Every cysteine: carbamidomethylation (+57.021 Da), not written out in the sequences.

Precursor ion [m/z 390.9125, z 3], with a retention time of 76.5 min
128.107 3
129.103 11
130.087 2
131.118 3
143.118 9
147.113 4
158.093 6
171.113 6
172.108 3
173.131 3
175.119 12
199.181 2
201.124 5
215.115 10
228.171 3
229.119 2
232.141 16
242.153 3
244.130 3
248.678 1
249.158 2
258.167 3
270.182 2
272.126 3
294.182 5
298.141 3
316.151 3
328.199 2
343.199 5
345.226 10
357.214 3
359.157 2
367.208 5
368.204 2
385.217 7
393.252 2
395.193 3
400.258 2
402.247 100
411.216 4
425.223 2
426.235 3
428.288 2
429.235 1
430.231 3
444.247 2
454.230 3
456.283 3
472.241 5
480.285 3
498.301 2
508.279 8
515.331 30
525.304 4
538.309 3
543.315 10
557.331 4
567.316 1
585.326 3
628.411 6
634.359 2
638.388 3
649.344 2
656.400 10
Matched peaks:
ion	m/z
y(1)	175.119
y(2)	232.141
y(3)	345.226
y(4)	402.247
y(5)	515.331
y(5)(2+)	258.167
y(6)	628.411
b(2)	228.171
b(3)	343.199
b(4)	456.283
b(5)	543.315
b(6)	656.400
y(1)-17	158.093
y(2)-17	215.115
y(3)-17	328.199
y(4)-17	385.217
y(5)-17	498.301
b(5)-18	525.304
b(6)-18	638.388
a(4)	428.288
internal LG-28	143.118
internal LG	171.113
internal IS-28	173.131
internal IS	201.124
internal DI	229.119
internal KD	244.130
internal DIS-18	298.141
internal DIS	316.151
internal KDI	357.214
internal DISL	429.235
internal KDIS	444.247
Proposed peptide: VKDISLLGLGR (0.99)
Modifications: none
Elemental formula: C52H95N15O15
Cleavages seen: 9 of 10
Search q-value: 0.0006
Organism: Bombyx mori
Precursor neutral mass: 1169.716 Da
Residues whose order the peaks leave open: V1-K2

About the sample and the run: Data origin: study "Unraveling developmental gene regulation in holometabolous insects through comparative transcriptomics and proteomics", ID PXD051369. Sample from Bombyx mori. The sample: material: whole animal; time: pupa, day 3 post-pupation; stage: pupa. Proteins were cut into peptides with trypsin. Instrument: Orbitrap Exploris 480, HCD.